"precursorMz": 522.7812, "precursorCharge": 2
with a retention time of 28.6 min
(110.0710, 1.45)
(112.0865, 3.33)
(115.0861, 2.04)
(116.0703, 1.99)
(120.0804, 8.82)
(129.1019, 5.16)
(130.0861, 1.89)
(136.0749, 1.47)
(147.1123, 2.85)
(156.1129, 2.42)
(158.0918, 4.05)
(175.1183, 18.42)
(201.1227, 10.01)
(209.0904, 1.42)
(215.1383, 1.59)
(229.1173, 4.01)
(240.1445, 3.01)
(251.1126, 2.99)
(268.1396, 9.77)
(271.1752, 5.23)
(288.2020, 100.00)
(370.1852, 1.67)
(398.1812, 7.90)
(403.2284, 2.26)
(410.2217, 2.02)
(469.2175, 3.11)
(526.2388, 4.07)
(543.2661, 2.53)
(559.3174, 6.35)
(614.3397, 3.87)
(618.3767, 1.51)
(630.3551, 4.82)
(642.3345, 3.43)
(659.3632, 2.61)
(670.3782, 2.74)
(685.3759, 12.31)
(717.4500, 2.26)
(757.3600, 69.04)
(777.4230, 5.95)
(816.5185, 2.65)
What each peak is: {"175.12": "y1", "288.20": "y2", "403.23": "y3", "559.32": "y5", "630.36": "y6", "777.42": "y7", "268.14": "b2", "543.27": "b5", "642.33": "b6", "757.36": "b7", "158.09": "y1-NH3", "271.18": "y2-NH3", "251.11": "b2-NH3", "398.18": "b3-NH3", "469.22": "b4-NH3", "526.24": "b5-NH3", "240.14": "a2", "614.34": "a6", "201.12": "int DI-CO", "229.12": "int DI", "112.09": "imm R-NH3", "120.08": "imm F"}
Best match: [Glu->pyro-Glu]-ERFAGVDIR, 70%; else none of these, 30%
Observed mass: 1043.548 Da

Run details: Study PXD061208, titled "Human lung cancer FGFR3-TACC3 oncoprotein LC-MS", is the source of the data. organism=Homo sapiens. Conditions of this sample: strain: A549; material: cell lysate immunoprecipitate; genotype: FGFR3 overexpression; extract: anti-FLAG immunoprecipitation. enzyme=trypsin. The peptide ions were fragmented by HCD; the mass spectrometer was Orbitrap Exploris 480.